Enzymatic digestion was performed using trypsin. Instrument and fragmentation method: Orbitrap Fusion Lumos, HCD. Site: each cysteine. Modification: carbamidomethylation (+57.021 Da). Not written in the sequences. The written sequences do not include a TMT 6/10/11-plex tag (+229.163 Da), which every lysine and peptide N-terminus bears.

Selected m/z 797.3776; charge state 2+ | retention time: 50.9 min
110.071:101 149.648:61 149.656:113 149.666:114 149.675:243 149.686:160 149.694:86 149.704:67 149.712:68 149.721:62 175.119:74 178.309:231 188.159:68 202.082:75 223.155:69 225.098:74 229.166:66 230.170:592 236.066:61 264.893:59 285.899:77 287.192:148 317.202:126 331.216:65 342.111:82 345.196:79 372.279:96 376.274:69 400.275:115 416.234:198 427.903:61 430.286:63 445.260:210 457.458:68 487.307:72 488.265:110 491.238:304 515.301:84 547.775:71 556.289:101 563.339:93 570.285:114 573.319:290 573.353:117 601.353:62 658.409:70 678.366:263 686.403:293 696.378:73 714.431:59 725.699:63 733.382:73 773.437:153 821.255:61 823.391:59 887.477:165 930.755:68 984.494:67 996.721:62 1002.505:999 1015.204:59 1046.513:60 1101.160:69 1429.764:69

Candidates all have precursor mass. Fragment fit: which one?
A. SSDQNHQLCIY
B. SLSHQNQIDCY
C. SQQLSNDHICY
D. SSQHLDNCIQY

It is C, SQQLSNDHICY. In terms of matched b and y ions, the counts are 2 for A, 3 for B, 9 for C and 1 for D.

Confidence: very strong
Interpreted peaks: 1002.505 b7 | 230.170 tag ion | 686.403 b4 | 573.319 b3 | 445.260 b2 | 887.477 b6 | 773.437 b5 | 317.202 b1 | 570.285 b8++ | 556.289 b3-NH3 | 110.071 imm(H) | 342.111 y2 | 658.409 a4 | 984.494 b7-H2O